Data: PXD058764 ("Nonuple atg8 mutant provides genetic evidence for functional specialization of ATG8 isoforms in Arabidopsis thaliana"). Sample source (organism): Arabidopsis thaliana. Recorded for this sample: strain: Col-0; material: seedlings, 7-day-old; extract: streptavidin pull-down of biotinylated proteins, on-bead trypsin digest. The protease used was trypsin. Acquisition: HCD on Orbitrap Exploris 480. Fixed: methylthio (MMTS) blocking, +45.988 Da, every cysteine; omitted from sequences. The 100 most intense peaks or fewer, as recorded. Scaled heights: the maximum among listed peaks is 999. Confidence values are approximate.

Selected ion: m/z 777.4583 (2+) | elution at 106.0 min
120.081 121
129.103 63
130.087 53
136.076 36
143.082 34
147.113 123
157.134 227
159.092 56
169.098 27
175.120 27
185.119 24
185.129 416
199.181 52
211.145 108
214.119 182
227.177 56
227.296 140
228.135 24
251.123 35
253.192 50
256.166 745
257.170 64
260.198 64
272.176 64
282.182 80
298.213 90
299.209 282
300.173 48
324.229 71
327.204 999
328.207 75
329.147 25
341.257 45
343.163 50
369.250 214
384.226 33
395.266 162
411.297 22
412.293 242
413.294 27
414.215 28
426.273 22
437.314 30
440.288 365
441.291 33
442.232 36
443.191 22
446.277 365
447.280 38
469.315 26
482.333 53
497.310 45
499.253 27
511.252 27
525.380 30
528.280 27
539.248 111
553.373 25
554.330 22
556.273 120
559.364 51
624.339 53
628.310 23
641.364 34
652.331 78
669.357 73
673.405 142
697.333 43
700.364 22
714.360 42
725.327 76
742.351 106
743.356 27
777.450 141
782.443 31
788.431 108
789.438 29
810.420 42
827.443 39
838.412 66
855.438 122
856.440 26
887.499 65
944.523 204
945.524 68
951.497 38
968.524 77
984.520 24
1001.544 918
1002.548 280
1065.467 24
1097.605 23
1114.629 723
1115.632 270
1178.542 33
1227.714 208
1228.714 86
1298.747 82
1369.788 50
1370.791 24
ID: LAAAILGGVDNIWIK
Conf.: 0.99
Other contenders: none
Elemental formula: C73H120N18O19
Calculated mass: 1552.8977 Da
Error: +2.8 ppm
Share of listed intensity explained: 76%
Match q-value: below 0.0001
Observed mass: 1552.902 Da
Interpreted peaks:
b4	327.204
y9	1001.544
b3	256.166
y10	1114.629
b2	185.129
b5	440.288
y3	446.277
a4	299.209
y9 13C	1002.548
y10 13C	1115.632
a5	412.293
a2	157.134
int(AAIL)	369.250
y11	1227.714
y8	944.523
int(AAA)	214.119
y5	673.405
y1	147.113
y6	788.431
int(AIL)	298.213
y11 13C	1228.714
y12	1298.747
b4 13C	328.207
y8 13C	945.524
y7	887.499
int(IW-CO)	272.176
b3 13C	257.170
y2	260.198
y1-H2O	129.103
imm(W)	159.092
int(IL)	227.177
y1-NH3	130.087
int(IL-CO)	199.181
y4	559.364
int(DNI)	343.163
y13	1369.788
int(IW)	300.173
y3 13C	447.280
int(VDNI)	442.232
int(AA)	143.082
y12-NH3^2	641.364
b5 13C	441.291
a6	525.380
y6 13C	789.438
int(NIW)	414.215
a5 13C	413.294
b6	553.373
int(VDN)	329.147
y9-NH3	984.520
int(NI)	228.135
y13 13C	1370.791
y10-NH3	1097.605